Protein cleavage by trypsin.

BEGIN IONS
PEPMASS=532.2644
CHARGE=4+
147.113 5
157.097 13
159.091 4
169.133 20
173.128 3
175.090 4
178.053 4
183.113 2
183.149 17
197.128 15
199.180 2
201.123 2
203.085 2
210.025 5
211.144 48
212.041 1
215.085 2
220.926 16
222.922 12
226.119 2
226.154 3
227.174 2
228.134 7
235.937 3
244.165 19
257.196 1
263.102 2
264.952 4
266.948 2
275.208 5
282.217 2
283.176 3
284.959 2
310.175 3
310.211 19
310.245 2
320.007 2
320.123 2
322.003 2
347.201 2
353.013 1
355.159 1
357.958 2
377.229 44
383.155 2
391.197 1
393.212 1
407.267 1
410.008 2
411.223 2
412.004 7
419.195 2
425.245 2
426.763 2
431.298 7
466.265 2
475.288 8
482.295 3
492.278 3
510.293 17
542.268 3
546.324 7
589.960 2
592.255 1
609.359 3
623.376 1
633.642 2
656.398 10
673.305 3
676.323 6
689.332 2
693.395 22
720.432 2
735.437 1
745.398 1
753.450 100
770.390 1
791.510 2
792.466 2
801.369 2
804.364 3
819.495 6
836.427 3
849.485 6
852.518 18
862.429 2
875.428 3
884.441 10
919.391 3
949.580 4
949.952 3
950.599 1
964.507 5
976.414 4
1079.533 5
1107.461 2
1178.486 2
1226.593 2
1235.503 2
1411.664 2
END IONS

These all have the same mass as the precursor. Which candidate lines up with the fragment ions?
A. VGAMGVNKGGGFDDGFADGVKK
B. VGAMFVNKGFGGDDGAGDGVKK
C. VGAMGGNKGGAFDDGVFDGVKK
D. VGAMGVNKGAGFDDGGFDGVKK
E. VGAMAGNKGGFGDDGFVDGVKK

VGAMGGNKGGAFDDGVFDGVKK, candidate C. Count of matched b and y ions: 13 for A, 11 for B, 21 for C, 13 for D and 16 for E.

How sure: confident
Fragment annotation: [(147.11, "y1"), (275.21, "y2"), (431.30, "y4"), (546.32, "y5"), (693.40, "y6"), (347.20, "y6++"), (792.47, "y7"), (849.49, "y8"), (425.25, "y8++"), (964.51, "y9"), (1079.53, "y10"), (1226.59, "y11"), (1411.66, "y14"), (770.39, "y15++"), (884.44, "y18++"), (589.96, "y18+++"), (949.95, "y19++"), (633.64, "y19+++"), (676.32, "y21+++"), (157.10, "b2"), (228.13, "b3"), (257.20, "y2-H2O"), (875.43, "y18-H2O++")]